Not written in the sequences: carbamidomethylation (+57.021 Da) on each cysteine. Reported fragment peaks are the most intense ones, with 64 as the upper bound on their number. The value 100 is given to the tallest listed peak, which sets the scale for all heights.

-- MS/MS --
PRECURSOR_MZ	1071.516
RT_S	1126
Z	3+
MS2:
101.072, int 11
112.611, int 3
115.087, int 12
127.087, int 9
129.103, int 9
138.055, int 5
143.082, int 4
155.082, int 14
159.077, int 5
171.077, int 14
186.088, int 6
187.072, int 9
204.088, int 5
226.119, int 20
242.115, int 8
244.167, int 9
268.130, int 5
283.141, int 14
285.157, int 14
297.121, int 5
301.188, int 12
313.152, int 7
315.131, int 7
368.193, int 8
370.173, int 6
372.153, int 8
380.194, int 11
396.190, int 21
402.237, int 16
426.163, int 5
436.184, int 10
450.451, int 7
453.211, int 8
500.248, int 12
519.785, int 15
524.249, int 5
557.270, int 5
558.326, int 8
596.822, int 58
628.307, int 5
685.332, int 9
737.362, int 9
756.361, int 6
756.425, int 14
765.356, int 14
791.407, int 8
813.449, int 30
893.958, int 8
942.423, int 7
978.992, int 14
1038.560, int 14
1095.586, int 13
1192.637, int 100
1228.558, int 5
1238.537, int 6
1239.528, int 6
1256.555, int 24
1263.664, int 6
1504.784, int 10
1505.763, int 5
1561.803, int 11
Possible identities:
- GEQGEAGQKGDAGAP[+15.9949]GPQGPSGAPGPQGPTGVTGPK - 70%
- something else - 30%
Observed mass: 3211.526 Da
What each peak is: 101.07 (immonium Q); 127.09 (int GP-CO); 129.10 (y1-H2O); 143.08 (int P[+15.9949]G-CO); 155.08 (int GP); 159.08 (a2); 171.08 (int P[+15.9949]G); 186.09 (int QG); 187.07 (b2); 226.12 (int PQ); 242.12 (int GAP[+15.9949]); 244.17 (y2); 268.13 (int P[+15.9949]GP); 283.14 (int GPQ); 297.12 (b3-H2O); 301.19 (y3); 313.15 (int AGAP[+15.9949]); 315.13 (b3); 370.17 (int QGPS); 372.15 (b4); 380.19 (int PQGP); 396.19 (int P[+15.9949]GPQ); 402.24 (y4); 453.21 (int P[+15.9949]GPQG); 519.79 (y11++); 524.25 (int PQGPSG); 558.33 (y6); 596.82 (y13++); 756.43 (y8); 813.45 (y9); 893.96 (y20++); 942.42 (b10); 978.99 (y22++); 1038.56 (y11); 1095.59 (y12); 1192.64 (y13); 1228.56 (a14); 1238.54 (b14-H2O); 1239.53 (b14-NH3); 1256.56 (b14); 1263.66 (y14); 1504.78 (y17); 1561.80 (y18)

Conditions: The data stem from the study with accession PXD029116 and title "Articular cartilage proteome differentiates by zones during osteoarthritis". Taxon: Homo sapiens. Sample conditions: material: articular cartilage; extract: deep zone. Proteolytic enzyme: trypsin. The peptides were measured on Q Exactive.